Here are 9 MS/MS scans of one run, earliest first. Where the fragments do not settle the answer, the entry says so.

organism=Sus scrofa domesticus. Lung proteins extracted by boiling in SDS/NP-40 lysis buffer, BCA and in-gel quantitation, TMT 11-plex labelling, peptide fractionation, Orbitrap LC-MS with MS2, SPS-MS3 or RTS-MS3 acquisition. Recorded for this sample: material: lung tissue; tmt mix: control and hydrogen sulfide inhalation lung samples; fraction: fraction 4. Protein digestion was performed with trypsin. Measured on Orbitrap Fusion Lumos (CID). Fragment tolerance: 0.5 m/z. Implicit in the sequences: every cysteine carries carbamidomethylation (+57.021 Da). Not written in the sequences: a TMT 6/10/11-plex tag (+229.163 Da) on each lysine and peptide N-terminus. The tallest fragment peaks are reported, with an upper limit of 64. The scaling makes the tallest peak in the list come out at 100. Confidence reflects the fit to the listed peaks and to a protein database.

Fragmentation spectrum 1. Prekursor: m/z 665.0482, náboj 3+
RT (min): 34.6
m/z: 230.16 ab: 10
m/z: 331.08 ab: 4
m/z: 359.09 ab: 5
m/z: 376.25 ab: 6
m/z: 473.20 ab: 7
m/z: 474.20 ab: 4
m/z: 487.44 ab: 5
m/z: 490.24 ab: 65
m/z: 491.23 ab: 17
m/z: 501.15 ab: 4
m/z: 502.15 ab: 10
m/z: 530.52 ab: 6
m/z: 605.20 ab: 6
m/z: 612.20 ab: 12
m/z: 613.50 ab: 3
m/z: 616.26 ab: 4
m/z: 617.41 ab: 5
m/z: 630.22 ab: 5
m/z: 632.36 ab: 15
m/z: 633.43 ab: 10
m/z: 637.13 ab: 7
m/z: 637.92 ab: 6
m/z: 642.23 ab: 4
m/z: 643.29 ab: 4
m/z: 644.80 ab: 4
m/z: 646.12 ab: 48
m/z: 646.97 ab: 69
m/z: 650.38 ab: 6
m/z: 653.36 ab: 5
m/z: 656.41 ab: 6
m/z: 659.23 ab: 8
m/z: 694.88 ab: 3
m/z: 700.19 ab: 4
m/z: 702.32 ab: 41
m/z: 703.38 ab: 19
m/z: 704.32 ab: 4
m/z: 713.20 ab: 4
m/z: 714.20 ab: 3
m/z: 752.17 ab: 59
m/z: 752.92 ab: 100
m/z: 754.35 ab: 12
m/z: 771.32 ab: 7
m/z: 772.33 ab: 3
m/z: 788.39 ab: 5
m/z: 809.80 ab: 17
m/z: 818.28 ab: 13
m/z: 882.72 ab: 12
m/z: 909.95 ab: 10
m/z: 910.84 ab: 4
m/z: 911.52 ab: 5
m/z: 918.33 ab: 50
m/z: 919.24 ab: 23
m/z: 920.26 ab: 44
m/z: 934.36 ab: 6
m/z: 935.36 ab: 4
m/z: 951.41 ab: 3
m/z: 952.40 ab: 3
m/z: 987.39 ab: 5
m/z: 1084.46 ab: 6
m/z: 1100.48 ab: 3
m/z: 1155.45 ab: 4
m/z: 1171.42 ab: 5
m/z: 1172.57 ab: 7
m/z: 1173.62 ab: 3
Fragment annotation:
376.25  y(1) +K
490.24  y(2) +N
605.20  y(3) +N[Deamidated]
702.32  y(4) +P
530.52  y(5)++ +K
612.20  y(6)++ +Y
818.28  y(10)++
771.32  b(5)
934.36  b(6) +Y
646.12  b(7)++ +K
694.88  b(8)++ +P
752.17  b(9)++ +N[Deamidated]
809.80  b(10)++ +N
473.20  y(2)-NH3
331.08  a(1)
754.35  y(9)++ or b(5)-NH3
659.23  p-H2O+++
491.23  y(2) iso1
703.38  y(4) iso1
772.33  b(5) iso1
935.36  b(6) iso1
Best hit: EQGNIYKPN[Deamidated]NK
Confidence: leaning
Other contenders: EQGNIYKPNN[Deamidated]K - doubtful

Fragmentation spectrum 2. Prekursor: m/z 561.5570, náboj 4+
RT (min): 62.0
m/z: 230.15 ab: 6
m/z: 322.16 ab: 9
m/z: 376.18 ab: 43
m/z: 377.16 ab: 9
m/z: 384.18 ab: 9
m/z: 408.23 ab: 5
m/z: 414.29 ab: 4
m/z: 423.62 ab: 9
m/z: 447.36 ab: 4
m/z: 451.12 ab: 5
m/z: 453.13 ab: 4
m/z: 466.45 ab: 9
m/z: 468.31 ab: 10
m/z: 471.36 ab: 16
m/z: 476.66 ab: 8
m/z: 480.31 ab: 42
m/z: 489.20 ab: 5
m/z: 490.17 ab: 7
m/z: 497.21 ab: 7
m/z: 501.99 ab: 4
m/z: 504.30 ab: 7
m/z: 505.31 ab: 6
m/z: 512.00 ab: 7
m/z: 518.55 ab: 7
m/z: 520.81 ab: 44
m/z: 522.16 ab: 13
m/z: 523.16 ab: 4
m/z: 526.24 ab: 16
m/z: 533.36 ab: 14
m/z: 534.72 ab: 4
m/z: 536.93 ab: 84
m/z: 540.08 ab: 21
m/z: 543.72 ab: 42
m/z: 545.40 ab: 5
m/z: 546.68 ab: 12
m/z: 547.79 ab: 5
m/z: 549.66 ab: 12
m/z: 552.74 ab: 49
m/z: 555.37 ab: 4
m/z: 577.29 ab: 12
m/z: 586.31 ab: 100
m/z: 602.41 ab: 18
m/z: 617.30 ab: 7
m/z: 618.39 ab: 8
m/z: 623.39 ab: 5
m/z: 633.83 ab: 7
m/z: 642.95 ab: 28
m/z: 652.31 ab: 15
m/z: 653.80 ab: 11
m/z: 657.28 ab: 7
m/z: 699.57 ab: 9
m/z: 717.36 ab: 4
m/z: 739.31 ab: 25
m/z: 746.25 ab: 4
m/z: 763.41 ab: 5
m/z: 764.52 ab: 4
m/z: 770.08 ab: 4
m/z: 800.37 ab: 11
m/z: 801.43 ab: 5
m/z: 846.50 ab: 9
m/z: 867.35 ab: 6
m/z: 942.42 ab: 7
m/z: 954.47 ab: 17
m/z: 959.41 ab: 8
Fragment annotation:
376.18  y(1) +K
520.81  y(7)++
586.31  y(8)++ +M
642.95  y(9)++ +L
699.57  y(10)++ +L
618.39  b(4)
717.36  b(5) +V
846.50  b(6) +E
959.41  b(7) +L
480.31  b(7)++
536.93  b(8)++ +L
602.41  b(9)++ +M
471.36  y(2)-H2O
377.16  y(1) iso1
Best hit: DVSSVELLMNN[Deamidated]HQGIK
Confidence: tentative
Other contenders: DVSSVELLMN[Deamidated]NHQGIK - tentative; DVSSVELLMNNHQ[Deamidated]GIK - doubtful

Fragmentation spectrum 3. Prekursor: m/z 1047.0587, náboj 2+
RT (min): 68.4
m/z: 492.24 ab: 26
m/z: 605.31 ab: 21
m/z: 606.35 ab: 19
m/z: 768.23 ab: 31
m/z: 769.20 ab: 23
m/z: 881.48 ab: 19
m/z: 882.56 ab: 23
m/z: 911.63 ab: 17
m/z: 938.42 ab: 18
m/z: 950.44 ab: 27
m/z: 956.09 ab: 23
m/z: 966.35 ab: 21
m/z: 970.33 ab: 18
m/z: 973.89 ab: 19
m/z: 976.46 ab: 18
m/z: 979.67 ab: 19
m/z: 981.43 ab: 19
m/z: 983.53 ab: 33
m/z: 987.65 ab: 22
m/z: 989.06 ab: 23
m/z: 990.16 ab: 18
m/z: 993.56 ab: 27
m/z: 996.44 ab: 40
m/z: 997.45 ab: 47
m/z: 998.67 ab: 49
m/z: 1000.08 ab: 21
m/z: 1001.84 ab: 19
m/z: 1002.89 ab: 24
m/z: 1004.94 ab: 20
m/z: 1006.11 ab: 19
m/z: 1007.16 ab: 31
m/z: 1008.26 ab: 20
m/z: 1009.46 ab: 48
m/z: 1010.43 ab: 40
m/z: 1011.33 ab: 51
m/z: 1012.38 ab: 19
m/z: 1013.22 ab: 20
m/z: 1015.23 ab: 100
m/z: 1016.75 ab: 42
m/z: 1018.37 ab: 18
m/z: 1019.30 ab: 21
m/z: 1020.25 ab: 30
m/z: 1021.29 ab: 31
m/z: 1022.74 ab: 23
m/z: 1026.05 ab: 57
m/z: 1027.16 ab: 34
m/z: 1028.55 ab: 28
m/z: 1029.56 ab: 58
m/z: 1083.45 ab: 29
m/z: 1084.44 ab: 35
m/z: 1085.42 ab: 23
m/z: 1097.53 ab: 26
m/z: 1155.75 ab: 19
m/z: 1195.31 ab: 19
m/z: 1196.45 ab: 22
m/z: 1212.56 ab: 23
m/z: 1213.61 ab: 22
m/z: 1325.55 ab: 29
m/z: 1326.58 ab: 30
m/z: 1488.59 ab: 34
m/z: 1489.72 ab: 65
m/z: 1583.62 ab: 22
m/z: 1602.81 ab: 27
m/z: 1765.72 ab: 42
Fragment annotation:
996.44  y(10)
1083.45  y(11) +S
1212.56  y(12) +Q[Deamidated]
1325.55  y(13) +L
1488.59  y(14) +Y
492.24  b(2) +VY
605.31  b(3) +I
768.23  b(4) +Y
881.48  b(5) +L
1097.53  b(7) +Q[Deamidated]S
993.56  b(6)-NH3
1213.61  y(12) iso1
1326.58  y(13) iso1
Best hit: VYIYLQ[Deamidated]SPAGMEPAPAR
Confidence: doubtful
Other contenders: SSPGNEPQGLQGRQRPR - doubtful; VYIYLQSPAGMEPAPAR via the M+1 peak - doubtful

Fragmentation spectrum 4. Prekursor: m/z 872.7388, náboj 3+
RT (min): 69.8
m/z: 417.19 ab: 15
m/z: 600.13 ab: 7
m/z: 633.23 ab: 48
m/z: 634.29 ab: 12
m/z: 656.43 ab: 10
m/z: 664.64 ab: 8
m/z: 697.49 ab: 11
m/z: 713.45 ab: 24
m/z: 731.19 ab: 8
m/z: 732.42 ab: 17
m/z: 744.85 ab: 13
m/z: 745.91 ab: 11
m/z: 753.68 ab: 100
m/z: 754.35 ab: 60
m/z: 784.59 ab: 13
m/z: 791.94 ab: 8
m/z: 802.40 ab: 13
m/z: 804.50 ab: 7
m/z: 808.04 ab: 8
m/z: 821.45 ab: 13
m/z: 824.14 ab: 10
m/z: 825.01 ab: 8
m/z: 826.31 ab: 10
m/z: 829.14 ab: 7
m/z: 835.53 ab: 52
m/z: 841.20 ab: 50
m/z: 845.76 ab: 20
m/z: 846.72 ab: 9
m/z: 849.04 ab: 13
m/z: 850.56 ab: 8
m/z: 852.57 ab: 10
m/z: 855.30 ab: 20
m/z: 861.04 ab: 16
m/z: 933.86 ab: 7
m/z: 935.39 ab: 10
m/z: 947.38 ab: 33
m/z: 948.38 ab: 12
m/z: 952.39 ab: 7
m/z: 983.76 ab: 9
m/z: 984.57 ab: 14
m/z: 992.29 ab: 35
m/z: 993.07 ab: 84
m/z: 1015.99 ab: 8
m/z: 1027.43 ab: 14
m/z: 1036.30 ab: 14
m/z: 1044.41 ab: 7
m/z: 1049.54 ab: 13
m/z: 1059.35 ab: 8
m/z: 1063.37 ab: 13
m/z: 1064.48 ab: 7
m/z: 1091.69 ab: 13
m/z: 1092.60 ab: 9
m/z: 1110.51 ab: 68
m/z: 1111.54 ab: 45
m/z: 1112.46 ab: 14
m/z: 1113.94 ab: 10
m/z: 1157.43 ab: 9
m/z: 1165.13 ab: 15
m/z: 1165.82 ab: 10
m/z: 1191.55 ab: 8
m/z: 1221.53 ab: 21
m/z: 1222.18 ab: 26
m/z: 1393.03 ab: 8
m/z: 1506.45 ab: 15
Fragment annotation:
417.19  y(3) +ELR
633.23  y(5) +SE
732.42  y(6) +V
947.38  y(8) +SQ
1110.51  y(9) +Y
784.59  y(13)++
841.20  y(14)++ +N
1165.82  y(20)++
821.45  b(6)
935.39  b(7) +N
1049.54  b(8) +N
697.49  b(11)++ +NDN[Deamidated]
753.68  b(12)++ +I
835.53  b(13)++ +Y
992.29  b(16)++ +SQV
1036.30  b(17)++ +S
1165.13  b(19)++ +EE
1221.53  b(20)++ +L
744.85  b(12)-H2O++
826.31  b(13)-H2O++
634.29  y(5) iso1
948.38  y(8) iso1
1111.54  y(9) iso1
Best hit: GDFSNANNNDN[Deamidated]IYSQVSEELR
Confidence: tentative
Other contenders: GDFSNANNN[Deamidated]DNIYSQVSEELR - tentative; GDFSNANN[Deamidated]NDNIYSQVSEELR - doubtful

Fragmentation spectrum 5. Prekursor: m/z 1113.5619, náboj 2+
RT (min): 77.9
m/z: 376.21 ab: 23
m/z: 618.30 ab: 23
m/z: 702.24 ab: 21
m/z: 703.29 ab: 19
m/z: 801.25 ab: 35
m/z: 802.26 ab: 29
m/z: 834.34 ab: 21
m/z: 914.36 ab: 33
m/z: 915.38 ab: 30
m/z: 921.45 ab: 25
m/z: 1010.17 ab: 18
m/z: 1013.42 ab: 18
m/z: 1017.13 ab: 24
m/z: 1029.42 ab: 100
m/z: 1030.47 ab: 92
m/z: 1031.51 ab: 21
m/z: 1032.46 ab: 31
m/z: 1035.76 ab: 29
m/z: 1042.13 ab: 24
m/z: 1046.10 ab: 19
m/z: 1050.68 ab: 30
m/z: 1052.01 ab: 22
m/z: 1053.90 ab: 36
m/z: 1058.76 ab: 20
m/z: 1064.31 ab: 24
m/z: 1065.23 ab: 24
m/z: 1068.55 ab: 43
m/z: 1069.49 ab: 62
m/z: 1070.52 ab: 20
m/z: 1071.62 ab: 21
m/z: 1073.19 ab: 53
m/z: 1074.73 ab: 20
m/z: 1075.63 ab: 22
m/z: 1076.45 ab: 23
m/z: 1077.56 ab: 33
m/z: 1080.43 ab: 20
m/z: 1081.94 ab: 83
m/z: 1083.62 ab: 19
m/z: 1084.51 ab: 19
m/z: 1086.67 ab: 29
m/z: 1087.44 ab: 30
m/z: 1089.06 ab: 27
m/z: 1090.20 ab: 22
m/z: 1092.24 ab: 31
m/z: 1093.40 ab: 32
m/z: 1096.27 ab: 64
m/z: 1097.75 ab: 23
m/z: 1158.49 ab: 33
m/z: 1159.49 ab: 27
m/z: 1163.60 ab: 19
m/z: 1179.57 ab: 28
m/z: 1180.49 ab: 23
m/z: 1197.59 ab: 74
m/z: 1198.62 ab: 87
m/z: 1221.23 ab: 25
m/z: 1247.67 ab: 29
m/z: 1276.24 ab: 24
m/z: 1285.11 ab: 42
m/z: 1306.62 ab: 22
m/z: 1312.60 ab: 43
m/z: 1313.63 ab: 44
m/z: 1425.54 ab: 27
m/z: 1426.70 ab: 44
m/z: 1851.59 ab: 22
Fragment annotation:
376.21  y(1) +K
618.30  y(3) +LE
834.34  y(5) +SE
921.45  y(6) +S
1068.55  y(7) +F
1197.59  y(8) +E
1312.60  y(9) +N[Deamidated]
1425.54  y(10) +I
702.24  b(4)
801.25  b(5) +V
914.36  b(6) +I
1029.42  b(7) +N[Deamidated]
1158.49  b(8) +E
1179.57  y(8)-H2O
1159.49  b(8) iso1
1180.49  y(8)-H2O iso1
1313.63  y(9) iso1
Best hit: DNENVIN[Deamidated]EFSSELEK
Confidence: confident
Calculated mass: 2225.1105 Da; Error: -0.6 ppm

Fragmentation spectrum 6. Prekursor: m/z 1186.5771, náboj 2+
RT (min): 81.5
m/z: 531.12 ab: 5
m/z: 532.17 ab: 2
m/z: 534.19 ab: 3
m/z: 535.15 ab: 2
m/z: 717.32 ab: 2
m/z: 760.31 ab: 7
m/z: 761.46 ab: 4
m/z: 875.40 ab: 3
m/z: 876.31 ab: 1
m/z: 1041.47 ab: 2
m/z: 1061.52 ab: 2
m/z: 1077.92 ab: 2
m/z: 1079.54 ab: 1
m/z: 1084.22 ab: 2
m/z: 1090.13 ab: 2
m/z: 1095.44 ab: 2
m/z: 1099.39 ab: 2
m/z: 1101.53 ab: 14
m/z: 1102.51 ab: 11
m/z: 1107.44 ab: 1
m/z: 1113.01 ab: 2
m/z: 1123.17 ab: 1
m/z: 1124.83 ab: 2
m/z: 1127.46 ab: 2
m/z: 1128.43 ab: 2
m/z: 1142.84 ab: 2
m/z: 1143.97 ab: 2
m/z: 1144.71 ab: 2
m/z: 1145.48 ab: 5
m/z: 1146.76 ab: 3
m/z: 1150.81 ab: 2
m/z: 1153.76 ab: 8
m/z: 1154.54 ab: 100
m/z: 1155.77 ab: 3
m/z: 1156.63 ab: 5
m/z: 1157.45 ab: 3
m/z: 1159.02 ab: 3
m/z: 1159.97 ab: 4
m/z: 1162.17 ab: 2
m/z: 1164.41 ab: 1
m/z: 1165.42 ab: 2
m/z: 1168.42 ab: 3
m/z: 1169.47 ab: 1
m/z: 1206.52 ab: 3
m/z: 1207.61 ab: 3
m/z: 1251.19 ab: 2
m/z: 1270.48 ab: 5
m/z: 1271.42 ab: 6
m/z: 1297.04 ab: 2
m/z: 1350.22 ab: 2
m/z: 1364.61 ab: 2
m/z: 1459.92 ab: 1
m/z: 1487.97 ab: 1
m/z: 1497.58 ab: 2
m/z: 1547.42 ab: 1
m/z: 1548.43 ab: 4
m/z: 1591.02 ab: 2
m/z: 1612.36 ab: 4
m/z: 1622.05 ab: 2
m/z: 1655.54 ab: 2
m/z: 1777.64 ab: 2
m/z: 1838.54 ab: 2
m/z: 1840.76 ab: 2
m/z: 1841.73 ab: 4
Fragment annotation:
534.19  y(4)
760.31  y(6) +LL
875.40  y(7) +D
1101.53  y(9) +PE
1840.76  y(16)
531.12  b(2) +WD
1270.48  b(9)
532.17  b(2) iso1
761.46  y(6) iso1
876.31  y(7) iso1
1102.51  y(9) iso1
Best hit: WDGEGSM[Oxidation]YVPEDLLPVYR via the M+1 peak
Confidence: leaning

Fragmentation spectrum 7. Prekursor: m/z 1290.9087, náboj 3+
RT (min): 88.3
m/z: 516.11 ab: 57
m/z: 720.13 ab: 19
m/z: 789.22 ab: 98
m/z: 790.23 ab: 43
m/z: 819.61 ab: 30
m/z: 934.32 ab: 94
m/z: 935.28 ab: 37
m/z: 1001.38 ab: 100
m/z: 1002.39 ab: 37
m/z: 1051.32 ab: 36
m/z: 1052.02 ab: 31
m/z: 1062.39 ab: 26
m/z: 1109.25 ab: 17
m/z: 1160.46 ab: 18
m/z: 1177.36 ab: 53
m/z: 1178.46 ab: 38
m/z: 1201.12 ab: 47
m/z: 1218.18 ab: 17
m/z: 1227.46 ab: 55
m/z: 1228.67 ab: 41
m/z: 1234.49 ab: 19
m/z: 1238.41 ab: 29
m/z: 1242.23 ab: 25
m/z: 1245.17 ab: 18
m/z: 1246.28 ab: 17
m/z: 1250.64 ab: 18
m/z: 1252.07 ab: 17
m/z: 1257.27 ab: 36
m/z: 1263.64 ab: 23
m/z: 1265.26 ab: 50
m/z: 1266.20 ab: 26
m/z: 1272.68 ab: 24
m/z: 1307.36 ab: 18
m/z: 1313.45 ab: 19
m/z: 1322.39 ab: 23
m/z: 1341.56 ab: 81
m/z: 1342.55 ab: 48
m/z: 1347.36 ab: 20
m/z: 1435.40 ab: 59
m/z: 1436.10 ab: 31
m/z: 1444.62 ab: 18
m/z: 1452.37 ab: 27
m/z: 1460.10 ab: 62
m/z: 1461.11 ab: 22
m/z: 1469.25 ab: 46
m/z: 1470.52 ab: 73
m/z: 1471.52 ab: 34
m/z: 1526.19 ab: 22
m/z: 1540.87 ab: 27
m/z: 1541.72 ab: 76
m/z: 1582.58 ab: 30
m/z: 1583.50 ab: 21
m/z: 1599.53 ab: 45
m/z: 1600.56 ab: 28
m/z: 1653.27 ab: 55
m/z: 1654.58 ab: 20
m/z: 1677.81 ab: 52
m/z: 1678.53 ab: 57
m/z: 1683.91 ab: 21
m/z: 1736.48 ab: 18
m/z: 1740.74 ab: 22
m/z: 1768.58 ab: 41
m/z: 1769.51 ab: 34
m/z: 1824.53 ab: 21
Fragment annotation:
789.22  y(6)
1001.38  y(8) +PD
1227.46  y(10) +PE
1341.56  y(12) +GG
1470.52  y(13) +E
1599.53  y(14) +E
1051.32  y(18)++
1109.25  y(19)++ +D
1201.12  y(21)++ +IA
1347.36  y(23)++ +EY
1526.19  y(26)++ +DQD
1677.81  y(29)++ +GFV
516.11  b(3) +NGD
720.13  b(5) +GF
934.32  b(7) +VD
1062.39  b(8) +Q
1177.36  b(9) +D
1582.58  b(12) +EYI
1768.58  b(14) +AD
1265.26  b(20)++
1322.39  b(22)++ +GG
1435.40  b(24)++ +PE
1540.87  b(26)++ +PD
1683.91  b(28)++ +WV
1452.37  b(11)-NH3
1313.45  b(22)-NH3++ or b(22)-H2O++
1740.74  b(29)++ or a(14)
790.23  y(6) iso1
935.28  b(7) iso1
1002.39  y(8) iso1
1178.46  b(9) iso1
1342.55  y(12) iso1
1471.52  y(13) iso1
1583.50  b(12) iso1
1600.56  y(14) iso1
1769.51  b(14) iso1
Best hit: NGDGFVDQDEYIADMFSHEEGGPEPDWVLSER via the M+1 peak
Confidence: fairly confident
Calculated mass: 3868.7002 Da

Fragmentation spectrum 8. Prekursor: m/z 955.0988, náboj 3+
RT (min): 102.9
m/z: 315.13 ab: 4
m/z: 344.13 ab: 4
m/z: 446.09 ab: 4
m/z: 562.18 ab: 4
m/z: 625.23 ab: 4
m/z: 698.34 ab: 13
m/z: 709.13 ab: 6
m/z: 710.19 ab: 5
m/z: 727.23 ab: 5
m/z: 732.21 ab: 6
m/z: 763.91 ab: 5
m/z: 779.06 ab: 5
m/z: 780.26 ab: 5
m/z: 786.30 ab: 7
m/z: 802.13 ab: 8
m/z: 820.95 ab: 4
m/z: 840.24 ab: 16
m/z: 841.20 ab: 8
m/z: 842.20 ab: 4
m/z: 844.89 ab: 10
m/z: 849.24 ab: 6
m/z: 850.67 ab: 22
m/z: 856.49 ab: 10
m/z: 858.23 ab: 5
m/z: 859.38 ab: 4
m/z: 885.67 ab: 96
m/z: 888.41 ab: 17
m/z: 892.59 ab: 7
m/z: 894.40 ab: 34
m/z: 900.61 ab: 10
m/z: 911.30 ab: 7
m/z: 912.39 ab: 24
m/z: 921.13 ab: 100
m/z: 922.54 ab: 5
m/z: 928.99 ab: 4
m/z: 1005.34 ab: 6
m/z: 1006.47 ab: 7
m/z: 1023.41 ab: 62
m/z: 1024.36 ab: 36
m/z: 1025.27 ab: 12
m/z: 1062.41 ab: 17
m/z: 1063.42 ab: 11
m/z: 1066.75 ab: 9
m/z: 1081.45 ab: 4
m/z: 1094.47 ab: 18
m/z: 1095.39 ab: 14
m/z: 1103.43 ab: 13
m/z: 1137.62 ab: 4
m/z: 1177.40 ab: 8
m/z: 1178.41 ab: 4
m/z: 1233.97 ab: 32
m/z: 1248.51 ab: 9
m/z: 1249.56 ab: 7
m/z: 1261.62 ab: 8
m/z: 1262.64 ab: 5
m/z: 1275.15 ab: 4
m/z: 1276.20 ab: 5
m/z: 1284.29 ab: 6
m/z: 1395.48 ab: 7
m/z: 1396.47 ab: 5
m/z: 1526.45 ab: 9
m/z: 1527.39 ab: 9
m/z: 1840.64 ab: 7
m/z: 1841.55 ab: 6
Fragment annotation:
1023.41  y(9)
1094.47  y(10) +A
344.13  b(1) +N
786.30  b(5)
1062.41  b(7) +YL
1177.40  b(8) +D
1248.51  b(9) +A
1395.48  b(10) +M[Oxidation]
698.34  b(10)++
1526.45  b(11) +M
763.91  b(11)++
820.95  b(12)++ +N
885.67  b(13)++ +E
1840.64  b(14) +A
921.13  b(14)++
1103.43  b(18)++
1233.97  b(20)++ +NF
1284.29  b(21)++ +T
1005.34  y(9)-H2O
1006.47  y(9)-NH3
1275.15  b(21)-H2O++
912.39  b(14)-H2O++ or b(14)-NH3++
1024.36  y(9) iso1
1063.42  b(7) iso1
1095.39  y(10) iso1
1178.41  b(8) iso1
1249.56  b(9) iso1
1396.47  b(10) iso1
1527.39  b(11) iso1
1841.55  b(14) iso1
Best hit: NPTDEYLDAM[Oxidation]MNEAPGPINFTMF
Confidence: fairly confident
Calculated mass: 2862.2753 Da; Error: -0.3 ppm

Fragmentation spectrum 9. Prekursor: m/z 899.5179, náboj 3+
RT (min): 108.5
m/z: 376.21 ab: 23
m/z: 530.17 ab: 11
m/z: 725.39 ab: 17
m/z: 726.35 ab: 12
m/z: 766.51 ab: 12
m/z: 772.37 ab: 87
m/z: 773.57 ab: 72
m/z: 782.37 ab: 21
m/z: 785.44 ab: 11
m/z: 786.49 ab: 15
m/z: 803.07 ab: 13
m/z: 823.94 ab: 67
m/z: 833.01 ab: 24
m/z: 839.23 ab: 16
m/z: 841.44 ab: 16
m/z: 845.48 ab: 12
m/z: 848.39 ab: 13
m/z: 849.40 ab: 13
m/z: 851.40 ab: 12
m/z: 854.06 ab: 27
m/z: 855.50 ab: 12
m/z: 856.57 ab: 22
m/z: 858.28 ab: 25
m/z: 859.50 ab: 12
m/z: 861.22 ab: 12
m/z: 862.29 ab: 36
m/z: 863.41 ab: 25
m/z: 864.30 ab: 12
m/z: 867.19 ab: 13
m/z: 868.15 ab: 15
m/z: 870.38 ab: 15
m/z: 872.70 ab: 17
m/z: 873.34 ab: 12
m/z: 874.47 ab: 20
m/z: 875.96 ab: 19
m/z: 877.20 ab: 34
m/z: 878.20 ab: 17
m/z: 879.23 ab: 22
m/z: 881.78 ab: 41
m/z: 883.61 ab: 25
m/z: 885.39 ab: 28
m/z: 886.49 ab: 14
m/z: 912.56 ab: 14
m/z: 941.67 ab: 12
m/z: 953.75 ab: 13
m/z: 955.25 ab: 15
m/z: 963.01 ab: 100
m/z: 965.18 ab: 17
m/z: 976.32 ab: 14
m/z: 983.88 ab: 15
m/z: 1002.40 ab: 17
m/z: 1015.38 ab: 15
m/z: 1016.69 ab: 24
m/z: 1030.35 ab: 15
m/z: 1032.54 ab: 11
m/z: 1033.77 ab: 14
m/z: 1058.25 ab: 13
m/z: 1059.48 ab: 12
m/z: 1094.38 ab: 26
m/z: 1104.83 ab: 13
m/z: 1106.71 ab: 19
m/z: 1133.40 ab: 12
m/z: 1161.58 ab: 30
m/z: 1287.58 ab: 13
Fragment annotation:
376.21  y(1) +K
772.37  y(5)
885.39  y(6) +L
1032.54  y(7) +F
1133.40  y(8) +T
862.29  b(5)
725.39  b(10)++
963.01  b(14)++
823.94  b(12)-H2O++ or b(12)-NH3++
863.41  b(5) iso1
886.49  y(6) iso1
Best hit: YIQVEPVLDYLTFLPAEVK via the M+1 peak
Confidence: leaning
Other contenders: YIQ[Deamidated]VEPVLDYLTFLPAEVK - doubtful